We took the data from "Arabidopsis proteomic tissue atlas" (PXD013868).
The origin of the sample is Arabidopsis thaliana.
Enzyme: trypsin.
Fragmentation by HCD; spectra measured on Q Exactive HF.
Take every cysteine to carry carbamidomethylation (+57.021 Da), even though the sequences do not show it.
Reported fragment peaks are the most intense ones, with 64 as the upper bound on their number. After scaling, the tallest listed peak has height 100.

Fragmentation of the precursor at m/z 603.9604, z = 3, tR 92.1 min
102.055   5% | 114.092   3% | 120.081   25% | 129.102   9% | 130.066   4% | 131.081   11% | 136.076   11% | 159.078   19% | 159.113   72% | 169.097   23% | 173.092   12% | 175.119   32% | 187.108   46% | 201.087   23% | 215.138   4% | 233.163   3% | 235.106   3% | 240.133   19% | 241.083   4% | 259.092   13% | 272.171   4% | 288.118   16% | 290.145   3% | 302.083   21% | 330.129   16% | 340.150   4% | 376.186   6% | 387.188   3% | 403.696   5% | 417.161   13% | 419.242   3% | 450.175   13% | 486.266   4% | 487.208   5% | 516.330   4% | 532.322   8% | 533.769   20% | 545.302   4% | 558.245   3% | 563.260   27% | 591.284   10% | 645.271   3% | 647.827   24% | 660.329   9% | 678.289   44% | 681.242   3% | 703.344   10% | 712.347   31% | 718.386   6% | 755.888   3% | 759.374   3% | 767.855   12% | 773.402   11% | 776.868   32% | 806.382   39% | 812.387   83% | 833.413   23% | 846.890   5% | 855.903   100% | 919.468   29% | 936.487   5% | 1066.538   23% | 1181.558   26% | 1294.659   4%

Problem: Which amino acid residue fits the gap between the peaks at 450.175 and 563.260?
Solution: They sit 113.085 apart, and that matches leucine or isoleucine (L/I) (residue mass 113.084).

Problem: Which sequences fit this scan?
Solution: VSAEELDFLKDICDR
P(correct): 99%

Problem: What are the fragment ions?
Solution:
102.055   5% [immonium E] | 114.092   3% [n/a] | 120.081   25% [immonium F] | 129.102   9% [n/a] | 130.066   4% [n/a] | 131.081   11% [SA-CO internal] | 136.076   11% [n/a] | 159.078   19% [SA internal] | 159.113   72% [a2] | 169.097   23% [b2-H2O] | 173.092   12% [AE-CO internal] | 175.119   32% [y1] | 187.108   46% [b2] | 201.087   23% [AE internal] | 215.138   4% [n/a] | 233.163   3% [n/a] | 235.106   3% [n/a] | 240.133   19% [b3-H2O] | 241.083   4% [EE-H2O internal] | 259.092   13% [EE internal] | 272.171   4% [n/a] | 288.118   16% [SAE internal] | 290.145   3% [y2] | 302.083   21% [n/a] | 330.129   16% [AEE internal] | 340.150   4% [n/a] | 376.186   6% [LDF internal] | 387.188   3% [b4] | 403.696   5% [y6++] | 417.161   13% [SAEE internal] | 419.242   3% [n/a] | 450.175   13% [y3] | 486.266   4% [n/a] | 487.208   5% [n/a] | 516.330   4% [n/a] | 532.322   8% [n/a] | 533.769   20% [y8++] | 545.302   4% [n/a] | 558.245   3% [n/a] | 563.260   27% [y4] | 591.284   10% [y9++] | 645.271   3% [n/a] | 647.827   24% [y10++] | 660.329   9% [n/a] | 678.289   44% [y5] | 681.242   3% [n/a] | 703.344   10% [y11-H2O++] | 712.347   31% [y11++] | 718.386   6% [n/a] | 755.888   3% [n/a] | 759.374   3% [n/a] | 767.855   12% [y12-H2O++] | 773.402   11% [n/a] | 776.868   32% [y12++] | 806.382   39% [y6] | 812.387   83% [y13++] | 833.413   23% [n/a] | 846.890   5% [y14-H2O++] | 855.903   100% [y14++] | 919.468   29% [y7] | 936.487   5% [n/a] | 1066.538   23% [y8] | 1181.558   26% [y9] | 1294.659   4% [y10]

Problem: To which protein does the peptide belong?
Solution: Serine/threonine-protein phosphatase 7 inactive homolog (At5g10900, Q9LEV0), residues 296 to 310; the same sequence is also encoded elsewhere (other genes: 4).

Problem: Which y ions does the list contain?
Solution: y1, y2, y3, y4, y5, y6, y7, y8, y9, y10, y11, y12, y13 and y14.

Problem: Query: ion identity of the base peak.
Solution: That's y14++ at m/z 855.903, in other words the last 14 residues (SAEELDFLKDICDR), charge 2+.

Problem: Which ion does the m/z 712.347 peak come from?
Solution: m/z: 712.347 | Ion: y11++ | Description: the last 11 residues (ELDFLKDICDR), charge 2+